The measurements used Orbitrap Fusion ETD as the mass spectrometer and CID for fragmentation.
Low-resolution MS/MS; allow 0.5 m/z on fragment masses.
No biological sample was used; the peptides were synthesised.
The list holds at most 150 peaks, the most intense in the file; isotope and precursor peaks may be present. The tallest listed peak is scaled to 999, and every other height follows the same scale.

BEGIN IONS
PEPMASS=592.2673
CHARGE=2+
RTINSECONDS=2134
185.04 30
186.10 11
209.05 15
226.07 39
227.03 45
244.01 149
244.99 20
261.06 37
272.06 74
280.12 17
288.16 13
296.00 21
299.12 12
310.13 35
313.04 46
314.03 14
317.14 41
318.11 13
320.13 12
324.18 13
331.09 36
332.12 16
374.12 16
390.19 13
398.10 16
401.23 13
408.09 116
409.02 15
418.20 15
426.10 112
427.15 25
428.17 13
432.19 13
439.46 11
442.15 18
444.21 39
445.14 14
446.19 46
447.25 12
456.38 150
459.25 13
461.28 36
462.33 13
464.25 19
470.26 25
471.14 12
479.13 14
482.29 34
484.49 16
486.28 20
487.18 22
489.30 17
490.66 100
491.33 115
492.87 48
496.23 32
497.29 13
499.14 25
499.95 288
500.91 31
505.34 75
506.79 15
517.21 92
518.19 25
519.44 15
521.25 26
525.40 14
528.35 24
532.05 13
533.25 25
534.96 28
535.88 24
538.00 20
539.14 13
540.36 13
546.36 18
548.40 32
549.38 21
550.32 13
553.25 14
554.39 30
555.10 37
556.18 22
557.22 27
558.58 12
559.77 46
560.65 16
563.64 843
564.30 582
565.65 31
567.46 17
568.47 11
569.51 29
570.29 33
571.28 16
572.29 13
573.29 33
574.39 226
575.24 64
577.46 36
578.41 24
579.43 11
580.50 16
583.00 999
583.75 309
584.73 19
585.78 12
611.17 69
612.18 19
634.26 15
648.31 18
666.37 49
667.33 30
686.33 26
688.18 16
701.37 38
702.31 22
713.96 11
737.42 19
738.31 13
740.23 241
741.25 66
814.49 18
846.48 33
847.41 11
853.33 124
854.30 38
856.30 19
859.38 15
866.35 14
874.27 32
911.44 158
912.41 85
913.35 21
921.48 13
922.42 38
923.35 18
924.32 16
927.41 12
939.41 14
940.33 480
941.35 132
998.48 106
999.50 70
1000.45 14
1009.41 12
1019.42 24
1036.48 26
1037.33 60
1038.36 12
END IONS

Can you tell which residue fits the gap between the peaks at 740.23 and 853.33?
The observed gap, 113.10, agrees with the residue mass of leucine or isoleucine (L/I), 113.08.

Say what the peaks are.
y2 (310.13); y3 (496.23); y4 (611.17); y5 (740.23); y6 (853.33); y7 (940.33); b2 (244.01); b3 (331.09); b4 (444.21); b5 (573.29); b7 (874.27); b8 (1037.33); y7-H2O (922.42); b2-H2O (226.07); b2-NH3 (227.03); b3-H2O (313.04); b4-H2O (426.10); b5-H2O (555.10); b8-H2O (1019.42); parent-H2O^2+ (583.00); b4 M+1 (445.14); y3 M+1 (497.29); y4 M+1 (612.18); y5 M+1 (741.25); y6 M+1 (854.30); y7 M+1 (941.35); b8 M+1 (1038.36)

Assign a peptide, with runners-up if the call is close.
DQSIEDWYK
Match confidence: 99%
Also possible: none

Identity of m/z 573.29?
The annotation at m/z 573.29 is b5, which stands for the first 5 residues (DQSIE), charge 1+.

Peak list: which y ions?
y2, y3, y4, y5, y6 and y7.

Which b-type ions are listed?
b2, b3, b4, b5, b7 and b8.